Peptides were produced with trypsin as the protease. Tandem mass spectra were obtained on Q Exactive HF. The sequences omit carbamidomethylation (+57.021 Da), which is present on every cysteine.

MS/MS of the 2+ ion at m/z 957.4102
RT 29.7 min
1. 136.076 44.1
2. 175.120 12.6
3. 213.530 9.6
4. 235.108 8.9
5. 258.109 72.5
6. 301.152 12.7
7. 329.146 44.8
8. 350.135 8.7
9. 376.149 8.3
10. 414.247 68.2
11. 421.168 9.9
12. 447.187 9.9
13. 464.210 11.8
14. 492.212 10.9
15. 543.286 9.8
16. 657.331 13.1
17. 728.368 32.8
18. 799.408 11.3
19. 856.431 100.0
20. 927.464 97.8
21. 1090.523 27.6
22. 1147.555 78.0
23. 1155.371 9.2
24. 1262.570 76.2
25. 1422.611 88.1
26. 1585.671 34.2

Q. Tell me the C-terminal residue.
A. R, arginine.

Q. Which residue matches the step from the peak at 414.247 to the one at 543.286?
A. Here the gap is 129.039, a match for glutamate (E) with its residue mass of 129.043.

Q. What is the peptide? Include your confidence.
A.
- AADAYCDGYAGAANEPAAR - very strong, 99%

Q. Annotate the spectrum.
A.
y1	175.120
y4	414.247
y5	543.286
y6	657.331
y7	728.368
y8	799.408
y9	856.431
y10	927.464
y11	1090.523
y12	1147.555
y13	1262.570
y14	1422.611
y15	1585.671
b3	258.109
b4	329.146
b5	492.212
a4	301.152
internal AY	235.108
internal DAY	350.135
imm(Y)	136.076

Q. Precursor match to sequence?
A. The calculated m/z comes out at 957.4078, for an error of +2.5 ppm.

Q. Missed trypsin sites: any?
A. None.

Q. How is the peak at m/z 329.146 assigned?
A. Peak at m/z 329.146, assigned b4: the first 4 residues (AADA), charge 1+.